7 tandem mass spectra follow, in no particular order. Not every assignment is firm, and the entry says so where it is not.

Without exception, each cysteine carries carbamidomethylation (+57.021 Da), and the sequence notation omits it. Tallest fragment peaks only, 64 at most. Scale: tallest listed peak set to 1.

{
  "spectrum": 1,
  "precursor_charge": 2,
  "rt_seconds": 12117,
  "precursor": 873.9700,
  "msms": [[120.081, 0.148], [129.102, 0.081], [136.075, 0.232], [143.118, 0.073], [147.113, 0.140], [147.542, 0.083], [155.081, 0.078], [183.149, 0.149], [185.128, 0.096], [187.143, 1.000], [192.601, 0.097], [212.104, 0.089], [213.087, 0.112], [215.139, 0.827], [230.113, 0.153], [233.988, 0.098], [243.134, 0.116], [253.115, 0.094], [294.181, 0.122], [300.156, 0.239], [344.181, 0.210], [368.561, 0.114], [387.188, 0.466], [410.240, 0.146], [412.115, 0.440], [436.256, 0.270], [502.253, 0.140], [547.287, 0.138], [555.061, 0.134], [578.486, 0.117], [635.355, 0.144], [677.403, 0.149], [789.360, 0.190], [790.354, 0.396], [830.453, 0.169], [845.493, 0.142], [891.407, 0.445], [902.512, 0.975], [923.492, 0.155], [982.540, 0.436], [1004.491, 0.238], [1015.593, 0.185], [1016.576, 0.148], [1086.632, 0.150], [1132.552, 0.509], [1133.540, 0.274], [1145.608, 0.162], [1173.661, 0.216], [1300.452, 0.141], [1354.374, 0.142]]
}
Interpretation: TLETQ(+0.98)SALGPALQAAFK (0.60); else TLETQSALGPALQAAFK isolated at M+1 (0.35)
Protein match: Protein transport protein Sec24A (SEC24A, O95486)
Peaks accounted for, taking the likeliest candidate: a(2) at 187.143 | y(9) at 902.512 | b(2) at 215.139 | y(4) at 436.256 | y(12) at 1173.661 | b(3) at 344.181 | y(10) at 1015.593 | y(11) at 1086.632 | y(6) at 677.403 | imm(F) at 120.081 | internal PALQ at 410.240 | y(8) at 845.493 | y(1) at 147.113 | y(5)-NH3 at 547.287 | y(2) at 294.181 | internal LE at 243.134 | internal AL at 185.128 | y(1)-H2O at 129.102 | internal GP at 155.081

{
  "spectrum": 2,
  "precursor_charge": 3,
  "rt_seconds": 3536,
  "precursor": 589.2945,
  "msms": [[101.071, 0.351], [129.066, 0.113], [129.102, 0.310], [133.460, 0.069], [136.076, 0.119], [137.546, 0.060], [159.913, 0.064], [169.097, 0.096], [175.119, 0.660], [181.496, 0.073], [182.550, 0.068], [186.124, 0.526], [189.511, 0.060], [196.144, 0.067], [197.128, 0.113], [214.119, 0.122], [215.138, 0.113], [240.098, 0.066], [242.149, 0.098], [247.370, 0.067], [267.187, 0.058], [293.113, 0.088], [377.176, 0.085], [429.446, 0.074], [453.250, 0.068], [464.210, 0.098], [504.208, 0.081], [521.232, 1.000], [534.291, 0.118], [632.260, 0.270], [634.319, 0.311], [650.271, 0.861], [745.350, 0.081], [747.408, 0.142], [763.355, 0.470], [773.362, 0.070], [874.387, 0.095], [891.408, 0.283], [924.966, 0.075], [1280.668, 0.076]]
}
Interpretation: NVKYELQQLEGSSDR (0.99)
Elemental formula: C74H120N22O28 | Theoretical neutral mass: 1764.8642 Da | Bonds covered: 10 of 14 | Protein match: DNA repair protein RAD50 (RAD50, Q92878) | Residues the ladder does not order: N1-V2, K3-E5, S13-D14
Peaks accounted for: y(5) at 521.232 | y(6) at 650.271 | y(1) at 175.119 | a(2) at 186.124 | y(7) at 763.355 | imm(Q) at 101.071 | b(5) at 634.319 | y(8) at 891.408 | y(6)-H2O at 632.260 | b(6) at 747.408 | b(2) at 214.119 | imm(Y) at 136.076 | internal KYEL at 534.291 | y(4) at 464.210 | internal LQ at 242.149 | y(8)-NH3 at 874.387 | internal YE at 293.113 | y(3) at 377.176 | y(7)-H2O at 745.350 | y(5)-NH3 at 504.208

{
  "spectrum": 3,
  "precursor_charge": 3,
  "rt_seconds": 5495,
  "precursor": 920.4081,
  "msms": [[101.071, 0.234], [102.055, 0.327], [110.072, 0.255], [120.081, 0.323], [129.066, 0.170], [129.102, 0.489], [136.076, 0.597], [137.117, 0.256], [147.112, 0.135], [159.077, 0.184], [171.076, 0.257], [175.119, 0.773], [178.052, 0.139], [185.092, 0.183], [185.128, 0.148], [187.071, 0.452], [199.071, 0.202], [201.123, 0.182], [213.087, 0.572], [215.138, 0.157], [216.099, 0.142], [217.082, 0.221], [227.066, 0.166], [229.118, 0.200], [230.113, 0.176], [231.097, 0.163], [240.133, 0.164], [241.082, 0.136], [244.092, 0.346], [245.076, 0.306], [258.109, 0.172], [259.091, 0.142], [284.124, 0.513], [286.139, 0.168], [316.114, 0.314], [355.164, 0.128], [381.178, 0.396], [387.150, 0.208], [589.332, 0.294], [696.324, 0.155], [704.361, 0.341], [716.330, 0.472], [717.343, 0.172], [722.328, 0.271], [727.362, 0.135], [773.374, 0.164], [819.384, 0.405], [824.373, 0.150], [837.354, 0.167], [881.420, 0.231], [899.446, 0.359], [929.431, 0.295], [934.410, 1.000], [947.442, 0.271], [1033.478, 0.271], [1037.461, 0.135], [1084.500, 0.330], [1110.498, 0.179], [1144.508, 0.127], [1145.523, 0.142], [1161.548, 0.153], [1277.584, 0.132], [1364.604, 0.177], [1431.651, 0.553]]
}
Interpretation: ADAPDAGAQSDSELPSYHQN(+0.98)DVSLDR (0.90)
Elemental formula: C113H171N33O48 | Theoretical neutral mass: 2758.1954 Da | Bonds covered: 11 of 25 | Protein match: Golgi-specific brefeldin A-resistance guanine nucleotide exchange factor 1 (GBF1, Q92538) | Residues the ladder does not order: A1-D2, A6-L14, P15-Y17, V22-D25
Peaks accounted for: y(1) at 175.119 | imm(Y) at 136.076 | y(12) at 1431.651 | internal DAP at 284.124 | y(12)^2 at 716.330 | b(2) at 187.071 | y(7) at 819.384 | internal DAG at 244.092 | y(6) at 704.361 | y(9) at 1084.500 | imm(E) at 102.055 | y(8)-H2O at 929.431 | y(5) at 589.332 | y(8) at 947.442 | imm(H) at 110.072 | imm(Q) at 101.071 | a(2) at 159.077 | a(3) at 230.113 | b(3) at 258.109 | y(21)^2 at 1145.523 | y(18)-NH3^2 at 1037.461 | b(4) at 355.164

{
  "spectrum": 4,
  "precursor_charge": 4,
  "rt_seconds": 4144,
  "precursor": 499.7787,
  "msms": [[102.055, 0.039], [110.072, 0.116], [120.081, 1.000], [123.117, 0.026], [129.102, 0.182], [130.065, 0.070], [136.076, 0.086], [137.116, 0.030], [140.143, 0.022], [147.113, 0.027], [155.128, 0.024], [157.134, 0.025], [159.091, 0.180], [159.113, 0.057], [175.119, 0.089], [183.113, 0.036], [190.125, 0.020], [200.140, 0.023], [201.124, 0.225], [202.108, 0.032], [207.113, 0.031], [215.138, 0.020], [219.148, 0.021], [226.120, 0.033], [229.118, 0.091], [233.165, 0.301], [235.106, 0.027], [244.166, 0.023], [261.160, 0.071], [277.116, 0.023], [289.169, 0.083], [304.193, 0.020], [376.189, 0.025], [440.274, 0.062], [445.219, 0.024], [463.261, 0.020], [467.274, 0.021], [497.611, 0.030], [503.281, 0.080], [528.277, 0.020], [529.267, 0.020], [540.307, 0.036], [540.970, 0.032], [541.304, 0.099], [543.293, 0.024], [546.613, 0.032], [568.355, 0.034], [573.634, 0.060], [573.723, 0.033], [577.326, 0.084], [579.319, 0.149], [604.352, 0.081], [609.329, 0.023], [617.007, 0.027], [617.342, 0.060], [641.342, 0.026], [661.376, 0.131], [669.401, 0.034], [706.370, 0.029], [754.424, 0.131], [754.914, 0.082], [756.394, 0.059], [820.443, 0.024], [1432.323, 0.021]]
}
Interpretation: FLDLWNKFLLEHHKR (0.99)
Elemental formula: C96H142N26O21 | Theoretical neutral mass: 1995.0843 Da | Bonds covered: 11 of 14 | Protein match: DCN1-like protein 1 (DCUN1D1, Q96GG9) | Residues the ladder does not order: F8-L10, H13-K14
Peaks accounted for: imm(F) at 120.081 | a(2) at 233.165 | internal LD-CO at 201.124 | imm(W) at 159.091 | y(13)^3 at 579.319 | y(11)^2 at 754.424 | y(10)^2 at 661.376 | imm(H) at 110.072 | internal LD at 229.118 | y(1) at 175.119 | y(4) at 577.326 | y(4)^2 at 289.169 | y(9)^2 at 604.352 | y(11)^3 at 503.281 | b(2) at 261.160 | y(3) at 440.274 | imm(E) at 102.055 | y(8)^2 at 540.307 | y(12)^3 at 540.970 | y(5) at 706.370 | y(14)^3 at 617.007 | b(3) at 376.189 | internal LDLW at 528.277

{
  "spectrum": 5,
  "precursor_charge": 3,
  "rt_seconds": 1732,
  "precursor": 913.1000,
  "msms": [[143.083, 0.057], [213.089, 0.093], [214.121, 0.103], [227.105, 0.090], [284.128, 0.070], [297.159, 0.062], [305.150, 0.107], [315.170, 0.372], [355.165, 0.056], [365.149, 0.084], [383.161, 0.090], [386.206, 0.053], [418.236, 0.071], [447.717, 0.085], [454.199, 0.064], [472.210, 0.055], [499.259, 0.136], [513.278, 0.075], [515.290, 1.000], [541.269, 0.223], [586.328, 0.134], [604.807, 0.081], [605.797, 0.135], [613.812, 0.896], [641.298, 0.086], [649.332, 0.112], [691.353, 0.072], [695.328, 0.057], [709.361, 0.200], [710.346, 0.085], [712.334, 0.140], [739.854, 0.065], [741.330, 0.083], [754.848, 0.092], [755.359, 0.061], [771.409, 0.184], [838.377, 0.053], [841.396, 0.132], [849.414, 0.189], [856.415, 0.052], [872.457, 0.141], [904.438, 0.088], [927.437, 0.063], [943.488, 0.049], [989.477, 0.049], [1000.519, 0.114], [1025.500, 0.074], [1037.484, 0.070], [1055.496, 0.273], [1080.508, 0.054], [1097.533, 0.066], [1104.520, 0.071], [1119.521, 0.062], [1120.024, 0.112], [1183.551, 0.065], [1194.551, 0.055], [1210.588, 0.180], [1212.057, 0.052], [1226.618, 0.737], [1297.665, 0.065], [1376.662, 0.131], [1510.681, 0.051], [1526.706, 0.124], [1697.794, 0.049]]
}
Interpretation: AAATPEPAMAQPDSTAPEGATGQAPPSSK isolated at M+1 (0.60); else AAATPEPAMAQ(+0.98)PDSTAPEGATGQAPPSSK (0.30)
Protein match: CaM kinase-like vesicle-associated protein (CAMKV, Q8NCB2)
Peaks accounted for, taking the likeliest candidate: y(5) at 515.290 | y(13)^2 at 613.812 | y(13) at 1226.618 | b(4) at 315.170 | b(6) at 541.269 | b(8) at 709.361 | y(18)^2 at 849.414 | y(8) at 771.409 | y(9) at 872.457 | y(6) at 586.328 | y(11) at 1000.519 | y(14)^2 at 649.332 | b(3) at 214.121 | internal PD at 213.089 | internal PE at 227.105 | y(19)-H2O^2 at 904.438 | y(13)-H2O^2 at 604.807 | b(8)-H2O at 691.353 | y(4) at 418.236 | internal PEG at 284.128 | y(14) at 1297.665 | b(12)-NH3 at 1119.521 | b(4)-H2O at 297.159 | b(2) at 143.083 | internal APEG at 355.165 | internal PDSTA at 472.210 | y(8)^2 at 386.206 | y(10) at 943.488

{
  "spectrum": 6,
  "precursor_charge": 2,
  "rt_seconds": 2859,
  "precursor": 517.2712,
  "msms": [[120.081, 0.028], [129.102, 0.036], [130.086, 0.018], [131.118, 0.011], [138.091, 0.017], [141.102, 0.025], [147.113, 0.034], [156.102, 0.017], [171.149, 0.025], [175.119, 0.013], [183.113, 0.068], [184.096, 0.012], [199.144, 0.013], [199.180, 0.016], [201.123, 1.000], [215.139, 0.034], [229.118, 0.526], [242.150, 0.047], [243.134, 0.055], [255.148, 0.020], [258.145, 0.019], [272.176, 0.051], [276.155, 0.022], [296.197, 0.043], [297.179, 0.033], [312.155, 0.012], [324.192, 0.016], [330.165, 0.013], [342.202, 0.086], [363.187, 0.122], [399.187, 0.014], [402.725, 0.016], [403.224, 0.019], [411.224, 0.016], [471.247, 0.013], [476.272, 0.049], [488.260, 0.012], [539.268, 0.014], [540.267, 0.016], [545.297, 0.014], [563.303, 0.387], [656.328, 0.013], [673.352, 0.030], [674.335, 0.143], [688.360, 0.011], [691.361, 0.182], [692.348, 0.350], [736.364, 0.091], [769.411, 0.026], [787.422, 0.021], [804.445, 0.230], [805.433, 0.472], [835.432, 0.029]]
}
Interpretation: DLLQ(+0.98)SLSEK (0.85); else DLLQSLSEK isolated at M+1 (0.05)
Elemental formula: C44H76N10O18 | Theoretical neutral mass: 1032.5339 Da | Bonds covered: 7 of 8 | Protein match: Regulator of G-protein signaling 20 (RGS20, O76081) | Residues the ladder does not order: D1-L2
Peaks accounted for, taking the likeliest candidate: a(2) at 201.123 | b(2) at 229.118 | y(7) at 805.433 | y(5) at 563.303 | y(6) at 692.348 | y(6)-H2O at 674.335 | y(3) at 363.187 | b(3) at 342.202 | internal LQ(+0.98) at 243.134 | y(4) at 476.272 | y(1)-H2O at 129.102 | internal LQ(+0.98)-CO at 215.139 | y(1) at 147.113 | y(2) at 276.155 | y(7)-H2O at 787.422 | y(2)-H2O at 258.145 | y(1)-NH3 at 130.086 | b(3)-H2O at 324.192 | b(5)-H2O at 540.267 | y(5)-H2O at 545.297 | b(4) at 471.247 | internal LQ(+0.98)S at 330.165 | internal LQ(+0.98)S-H2O at 312.155

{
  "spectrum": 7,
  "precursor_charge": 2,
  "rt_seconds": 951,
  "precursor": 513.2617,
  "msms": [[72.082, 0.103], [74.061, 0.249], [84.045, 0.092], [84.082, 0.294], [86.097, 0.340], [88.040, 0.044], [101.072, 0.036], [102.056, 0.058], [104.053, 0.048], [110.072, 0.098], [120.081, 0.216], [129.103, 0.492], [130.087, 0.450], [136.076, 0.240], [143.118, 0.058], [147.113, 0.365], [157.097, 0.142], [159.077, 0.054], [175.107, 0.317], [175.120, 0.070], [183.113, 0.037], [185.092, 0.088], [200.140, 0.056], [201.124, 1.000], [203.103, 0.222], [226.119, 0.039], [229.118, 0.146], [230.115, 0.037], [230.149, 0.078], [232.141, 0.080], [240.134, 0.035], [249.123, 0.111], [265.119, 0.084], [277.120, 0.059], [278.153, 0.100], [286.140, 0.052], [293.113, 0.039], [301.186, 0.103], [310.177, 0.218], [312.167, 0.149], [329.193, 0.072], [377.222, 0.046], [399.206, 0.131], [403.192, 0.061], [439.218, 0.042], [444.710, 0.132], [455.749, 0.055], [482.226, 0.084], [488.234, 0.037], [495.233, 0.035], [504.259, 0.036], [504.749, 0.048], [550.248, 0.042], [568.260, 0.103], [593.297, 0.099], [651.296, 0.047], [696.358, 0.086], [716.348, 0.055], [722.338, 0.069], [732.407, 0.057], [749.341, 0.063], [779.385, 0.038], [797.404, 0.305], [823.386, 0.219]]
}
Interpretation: DITKEEYK (0.90)
Elemental formula: C45H72N10O17 | Theoretical neutral mass: 1024.5077 Da | Bonds covered: 7 of 7 | Residues the ladder does not order: none
Peaks accounted for: a(2) at 201.124 | y(1)-H2O at 129.103 | y(1)-NH3 at 130.087 | y(1) at 147.113 | imm(L/I) at 86.097 | y(6) at 797.404 | imm(K-NH3) at 84.082 | imm(T) at 74.061 | imm(Y) at 136.076 | y(2) at 310.177 | b(2) at 229.118 | y(6)^2 at 399.206 | y(4) at 568.260 | imm(E-H2O) at 84.045 | y(5) at 696.358 | internal EY-CO at 265.119 | internal TK at 230.149 | imm(E) at 102.056 | y(7)^2 at 455.749 | b(6) at 716.348 | parent-NH3^2 at 504.749 | a(1) at 88.040 | y(4)-H2O at 550.248 | y(3) at 439.218 | internal EY at 293.113 | internal TKEE at 488.234 | parent-H2O^2 at 504.259

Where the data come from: The biological source of the sample is Homo sapiens. The protein sample was treated with trypsin for digestion. Fragmentation type: HCD.